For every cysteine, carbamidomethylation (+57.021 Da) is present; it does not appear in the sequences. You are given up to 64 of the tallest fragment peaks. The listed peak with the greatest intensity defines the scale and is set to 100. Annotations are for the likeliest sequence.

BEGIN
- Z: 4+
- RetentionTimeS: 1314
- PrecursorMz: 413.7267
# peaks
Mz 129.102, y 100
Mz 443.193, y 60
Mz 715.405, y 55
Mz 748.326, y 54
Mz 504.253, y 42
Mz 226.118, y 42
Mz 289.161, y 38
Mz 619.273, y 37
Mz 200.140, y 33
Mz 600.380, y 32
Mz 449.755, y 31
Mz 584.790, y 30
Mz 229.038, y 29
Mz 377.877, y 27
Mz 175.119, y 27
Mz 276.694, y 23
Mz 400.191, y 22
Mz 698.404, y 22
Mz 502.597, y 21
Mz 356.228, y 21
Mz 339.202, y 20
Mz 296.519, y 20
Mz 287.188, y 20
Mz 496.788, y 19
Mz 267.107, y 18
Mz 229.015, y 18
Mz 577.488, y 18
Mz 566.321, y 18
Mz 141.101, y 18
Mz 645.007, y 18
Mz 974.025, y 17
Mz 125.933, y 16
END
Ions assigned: 175.119 y1, 289.161 y2, 504.253 y4, 619.273 y5, 748.326 y6, 443.193 y7(2+), 584.790 y10(2+), 356.228 b3, 400.191 y3-NH3, 226.118 b2-NH3, 339.202 b3-NH3, 566.321 b10-NH3(2+), 267.107 int HE
Sequence: KNIKLGIHEDSQNR - 99%
Modified residues: none
Elemental formula: C69H118N24O23
Precursor error: -1.5 ppm
Share of listed intensity explained: 44%

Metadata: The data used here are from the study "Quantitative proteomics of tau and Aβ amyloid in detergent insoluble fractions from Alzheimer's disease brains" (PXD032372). Taxon: Homo sapiens. Digestion enzyme: Lys-N. Which instrument and fragmentation? Orbitrap Eclipse and HCD.